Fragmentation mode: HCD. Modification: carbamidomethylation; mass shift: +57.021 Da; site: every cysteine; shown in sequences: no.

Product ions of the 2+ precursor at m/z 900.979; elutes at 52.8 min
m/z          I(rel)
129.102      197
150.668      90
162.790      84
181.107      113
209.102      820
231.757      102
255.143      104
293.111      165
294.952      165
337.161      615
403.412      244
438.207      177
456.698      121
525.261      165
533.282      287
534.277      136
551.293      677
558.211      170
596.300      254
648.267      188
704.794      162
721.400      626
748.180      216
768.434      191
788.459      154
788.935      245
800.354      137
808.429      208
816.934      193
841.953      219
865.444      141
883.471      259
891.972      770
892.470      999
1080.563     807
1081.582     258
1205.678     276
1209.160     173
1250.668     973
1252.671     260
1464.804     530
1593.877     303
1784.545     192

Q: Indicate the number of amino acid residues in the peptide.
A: 18 residues long.

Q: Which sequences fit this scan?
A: AHQTLGLSGNLIASSFGK
P(correct): 99%

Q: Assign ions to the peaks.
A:
129.102: y1-H2O
181.107: a2
209.102: b2
337.161: b3
438.207: b4
525.261: y5
533.282: b5-H2O
551.293: b5
596.300: y6
721.400: b7
808.429: b8
865.444: b9
891.972: precursor-H2O²⁺
892.470: precursor-NH3²⁺
1080.563: y11
1250.668: y13
1464.804: y15

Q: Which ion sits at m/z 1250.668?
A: The peak at m/z 1250.668 is assigned to y13, which represents the last 13 residues (GLSGNLIASSFGK), charge 1+.

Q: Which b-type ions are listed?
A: b2, b3, b4, b5, b7, b8 and b9.

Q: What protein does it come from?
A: 4'-phosphopantetheine phosphatase (PANK4, Q9NVE7), residues 261 to 278.